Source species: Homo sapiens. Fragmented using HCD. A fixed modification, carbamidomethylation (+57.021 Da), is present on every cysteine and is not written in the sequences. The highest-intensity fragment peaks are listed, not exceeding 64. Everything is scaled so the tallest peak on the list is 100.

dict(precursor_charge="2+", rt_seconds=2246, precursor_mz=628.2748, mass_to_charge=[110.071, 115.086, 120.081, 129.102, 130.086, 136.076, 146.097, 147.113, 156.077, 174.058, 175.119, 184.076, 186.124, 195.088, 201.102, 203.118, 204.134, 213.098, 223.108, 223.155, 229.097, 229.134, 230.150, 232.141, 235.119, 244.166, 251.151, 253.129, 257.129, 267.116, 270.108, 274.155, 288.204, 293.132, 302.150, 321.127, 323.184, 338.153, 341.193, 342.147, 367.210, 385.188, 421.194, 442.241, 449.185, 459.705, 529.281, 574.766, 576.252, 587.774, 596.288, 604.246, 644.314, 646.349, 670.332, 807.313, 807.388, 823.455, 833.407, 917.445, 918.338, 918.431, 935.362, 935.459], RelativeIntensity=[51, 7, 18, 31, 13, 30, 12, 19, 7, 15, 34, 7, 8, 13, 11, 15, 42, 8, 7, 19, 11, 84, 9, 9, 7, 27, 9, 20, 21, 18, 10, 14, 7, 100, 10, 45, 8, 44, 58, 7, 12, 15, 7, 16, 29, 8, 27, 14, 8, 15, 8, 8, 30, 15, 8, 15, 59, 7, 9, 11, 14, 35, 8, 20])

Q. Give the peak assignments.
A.
  147.113 y1+ +K
  204.134 y2+ +G
  341.193 y3+ +H
  442.241 y4+ +T
  174.058 b1+ +[+42.0106]-M
  321.127 b2+ +F
  449.185 b3+ +Q
  129.102 y1-H2O+
  130.086 y1-NH3+
  186.124 y2-H2O+
  323.184 y3-H2O+
  459.705 y8-NH3++
  293.132 a2+
  421.194 a3+
  110.071 immonium H
  120.081 immonium F
  136.076 immonium Y

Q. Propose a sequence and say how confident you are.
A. [+42.0106]-MFQYDSTHGK (secure)

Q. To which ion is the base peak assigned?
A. It is a2+ at m/z 293.132: the first 2 residues (MF), charge 1+, minus CO.

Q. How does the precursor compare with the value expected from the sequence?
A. The error is +0.9 ppm, given a calculated m/z of 628.2742.

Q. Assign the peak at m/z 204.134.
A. The ion y2+ accounts for m/z 204.134: the last 2 residues (GK), charge 1+.

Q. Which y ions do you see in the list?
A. y1, y2, y3 and y4.